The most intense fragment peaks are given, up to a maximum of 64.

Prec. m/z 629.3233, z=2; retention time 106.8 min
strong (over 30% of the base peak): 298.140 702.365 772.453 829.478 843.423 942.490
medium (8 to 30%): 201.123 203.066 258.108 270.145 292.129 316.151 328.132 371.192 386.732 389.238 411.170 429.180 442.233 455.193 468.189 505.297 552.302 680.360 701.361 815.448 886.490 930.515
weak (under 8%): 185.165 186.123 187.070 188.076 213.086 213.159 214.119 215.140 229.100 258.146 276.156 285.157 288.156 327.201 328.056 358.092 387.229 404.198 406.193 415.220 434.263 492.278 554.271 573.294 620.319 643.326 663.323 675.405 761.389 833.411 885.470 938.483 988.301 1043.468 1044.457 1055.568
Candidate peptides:
1. DSLVYQYLQ(+0.98)K, very strong
Molecular formula: C58H88N12O19; Error: +2.5 ppm; Share of listed intensity explained: 46%; From protein: NHL repeat-containing protein 2 (NHLRC2, Q8NBF2); Location: 35-44; Protein's organism: Homo sapiens
Explained peaks: y2 (276.16); y3 (389.24); y4 (552.30); y5 (680.36); y6 (843.42); y7 (942.49); y8 (1055.57); b2 (203.07); b3 (316.15); b4 (415.22); y2-18 (258.15); b3-18 (298.14); a3 (288.16); prec-18^2+ (620.32); int LV-28 (185.17); int SL (201.12); int LV (213.16); int YQ (292.13); int YQY (455.19)
Probable co-eluting peptide: DAALALPSLC(+57.02)PK (2+), giving b2 (187.07); b3 (258.11); b4 (371.19); y3 (404.20); b5 (442.23); y6 (701.36)

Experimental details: Sample from Homo sapiens. Recorded for this sample: run type: fraction series; material: cell lysate tryptic digest; method: 2D SCX-RP UHPLC-MS/MS, long gradients; fraction: SCX 10 mM salt step. Digestion enzyme: trypsin. Note that fragmentation was by HCD.